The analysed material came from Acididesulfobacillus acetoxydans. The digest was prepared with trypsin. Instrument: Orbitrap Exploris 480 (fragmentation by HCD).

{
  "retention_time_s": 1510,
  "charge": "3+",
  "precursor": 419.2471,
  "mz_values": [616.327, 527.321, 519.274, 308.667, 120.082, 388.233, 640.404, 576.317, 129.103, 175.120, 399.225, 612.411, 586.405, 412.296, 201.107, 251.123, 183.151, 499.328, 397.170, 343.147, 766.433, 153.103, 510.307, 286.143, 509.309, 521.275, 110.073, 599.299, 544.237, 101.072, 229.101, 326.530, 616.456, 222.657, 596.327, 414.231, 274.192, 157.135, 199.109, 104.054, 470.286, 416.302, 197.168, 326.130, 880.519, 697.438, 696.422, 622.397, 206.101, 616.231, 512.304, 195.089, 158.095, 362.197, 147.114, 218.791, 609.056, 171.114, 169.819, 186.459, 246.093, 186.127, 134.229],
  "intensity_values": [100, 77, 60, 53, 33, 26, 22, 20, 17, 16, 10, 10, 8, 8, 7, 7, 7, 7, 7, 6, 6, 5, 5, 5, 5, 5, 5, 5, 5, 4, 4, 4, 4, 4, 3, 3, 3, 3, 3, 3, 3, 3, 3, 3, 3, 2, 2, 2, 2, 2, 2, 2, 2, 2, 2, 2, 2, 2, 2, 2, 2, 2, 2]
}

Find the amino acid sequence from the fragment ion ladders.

The precursor ion (m/z 419.2471, charge 3+) has a neutral mass of 1254.719 Da.

For the y series, read from the C-terminus and start from water plus a proton (19.018):
y1 175.120: +156.102 = R
y2 274.192: +99.072 = V
y3 388.233: +114.041 = N
y4 519.274: +131.041 = M
y5 616.327: +97.053 = P
Delta mass, final y ion to intact peptide (MH+): 639.40 = residues left unassigned

Beginning at a proton (1.007), read the b ions from the N-terminus:
b? 412.296: +411.289 = residues left unassigned
b? 527.321: +115.025 = D
b? 640.404: +113.083 = L/I

Partial sequence: <gap 411.289>DLPMNVR. Mass does not tell L from I, so L stands for either.

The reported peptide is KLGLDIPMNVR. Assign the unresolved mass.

- KLGL: calculated 411.285, observed 411.289
Its calculated mass is 1254.712 Da, and the precursor gives 1254.719.

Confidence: 99%
Explained peaks:
imm(M): 104.054
y1-NH3: 158.095
LG internal: 171.114
y1: 175.120
PM-CO internal: 201.107
PM internal: 229.101
MN internal: 246.093
y2: 274.192
GLD internal: 286.143
y5++: 308.667
PMN internal: 343.147
y3: 388.233
LGLD internal: 399.225
b4: 412.296
a5: 499.328
b5-H2O: 509.309
y4: 519.274
b5: 527.321
y5-NH3: 599.299
a6: 612.411
y5: 616.327
b6-H2O: 622.397
b6: 640.404
Probable co-eluting peptide: HGMAFQGLLKR (3+), giving b2 195.089, b3 326.130, b4 397.170, y3 416.302, b5 544.237, y5 586.405